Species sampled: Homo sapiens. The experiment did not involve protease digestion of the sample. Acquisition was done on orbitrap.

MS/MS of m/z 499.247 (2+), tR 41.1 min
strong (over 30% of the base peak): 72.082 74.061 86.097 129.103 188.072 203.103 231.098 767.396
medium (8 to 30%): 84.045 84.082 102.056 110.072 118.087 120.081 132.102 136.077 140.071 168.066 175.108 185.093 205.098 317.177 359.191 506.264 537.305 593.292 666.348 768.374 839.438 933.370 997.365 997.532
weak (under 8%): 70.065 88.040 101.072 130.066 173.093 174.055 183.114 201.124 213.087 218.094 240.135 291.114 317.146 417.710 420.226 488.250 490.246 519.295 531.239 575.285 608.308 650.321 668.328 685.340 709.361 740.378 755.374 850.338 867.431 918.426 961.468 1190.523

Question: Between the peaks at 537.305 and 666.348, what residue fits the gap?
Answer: The two peaks differ by 129.043; this matches glutamate (E), residue mass 129.043.

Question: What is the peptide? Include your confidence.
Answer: TETEKFSGV, probability 0.99

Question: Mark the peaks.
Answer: 203.10 (a2), 72.08 (immonium V), 231.10 (b2), 767.40 (y7), 74.06 (a1), 84.08 (immonium K-NH3), 506.26 (int(TEKF)), 118.09 (y1), 537.31 (y5), 120.08 (immonium F), 175.11 (y2), 84.05 (immonium E-H2O), 666.35 (y6), 102.06 (immonium E), 359.19 (int(TEK)), 420.23 (int(KFSG)), 490.25 (parent-H2O²⁺), 213.09 (b2-H2O), 519.30 (y5-H2O)

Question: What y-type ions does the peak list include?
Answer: y1, y2, y5, y6 and y7.